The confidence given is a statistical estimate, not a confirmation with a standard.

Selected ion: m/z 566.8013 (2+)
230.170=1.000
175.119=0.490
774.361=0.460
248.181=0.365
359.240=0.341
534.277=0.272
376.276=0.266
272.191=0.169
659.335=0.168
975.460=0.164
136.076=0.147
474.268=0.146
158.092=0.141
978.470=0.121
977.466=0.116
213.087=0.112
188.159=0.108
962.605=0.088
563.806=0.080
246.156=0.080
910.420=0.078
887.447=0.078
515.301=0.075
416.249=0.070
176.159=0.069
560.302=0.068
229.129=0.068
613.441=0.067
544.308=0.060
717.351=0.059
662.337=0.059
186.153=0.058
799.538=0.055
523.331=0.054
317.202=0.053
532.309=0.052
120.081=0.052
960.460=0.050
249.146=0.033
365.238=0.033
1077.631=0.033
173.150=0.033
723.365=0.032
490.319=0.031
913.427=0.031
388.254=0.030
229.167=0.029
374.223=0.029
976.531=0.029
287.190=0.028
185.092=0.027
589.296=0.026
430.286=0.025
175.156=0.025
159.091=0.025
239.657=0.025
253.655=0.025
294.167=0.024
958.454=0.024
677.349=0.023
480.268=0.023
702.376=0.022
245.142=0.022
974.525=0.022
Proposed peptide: (+229.16)-WQDDLAR
Confidence: 99%
Modified residues: a TMT 6/10/11-plex tag on the N-terminus; Formula: C47[13C]4H78N13[15N]O15; Explained intensity: 49%; Backbone bonds with an ion: 6 of 6; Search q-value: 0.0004; Protein: LIM and calponin homology domains-containing protein 1 (LIMCH1, Q9UPQ0); Protein positions: 364-370; Order taken from the database: none
Fragment matches:
230.170=1.000 intact tag
175.119=0.490 y1
774.361=0.460 b4
248.181=0.365 ?
359.240=0.341 y3
534.277=0.272 ?
376.276=0.266 ?
272.191=0.169 ?
659.335=0.168 b3
975.460=0.164 ?
136.076=0.147 ?
474.268=0.146 y4
158.092=0.141 y1-NH3
978.470=0.121 ?
977.466=0.116 ?
213.087=0.112 ?
188.159=0.108 ?
962.605=0.088 ?
563.806=0.080 ?
246.156=0.080 y2
910.420=0.078 ?
887.447=0.078 b5
515.301=0.075 ?
416.249=0.070 b1
176.159=0.069 ?
560.302=0.068 ?
229.129=0.068 y2-NH3
613.441=0.067 ?
544.308=0.060 b2
717.351=0.059 y6
662.337=0.059 ?
186.153=0.058 ?
799.538=0.055 ?
523.331=0.054 ?
317.202=0.053 ?
532.309=0.052 ?
120.081=0.052 ?
960.460=0.050 ?
249.146=0.033 ?
365.238=0.033 ?
1077.631=0.033 ?
173.150=0.033 ?
723.365=0.032 ?
490.319=0.031 ?
913.427=0.031 ?
388.254=0.030 a1
229.167=0.029 ?
374.223=0.029 ?
976.531=0.029 ?
287.190=0.028 ?
185.092=0.027 ?
589.296=0.026 y5
430.286=0.025 ?
175.156=0.025 ?
159.091=0.025 Imm-W
239.657=0.025 ?
253.655=0.025 ?
294.167=0.024 ?
958.454=0.024 ?
677.349=0.023 ?
480.268=0.023 ?
702.376=0.022 ?
245.142=0.022 ?
974.525=0.022 ?

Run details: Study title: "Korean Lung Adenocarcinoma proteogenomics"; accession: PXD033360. Organism of origin: Homo sapiens. Sample details: material: lung tissue; clinical group: never-smoker lung adenocarcinoma without EGFR or ALK alteration; extract: tryptic peptides, high-pH reversed-phase fraction, global proteome; fraction: 6. The peptides result from digestion with trypsin. The mass spectrometer used was Q Exactive, with HCD as the fragmentation method.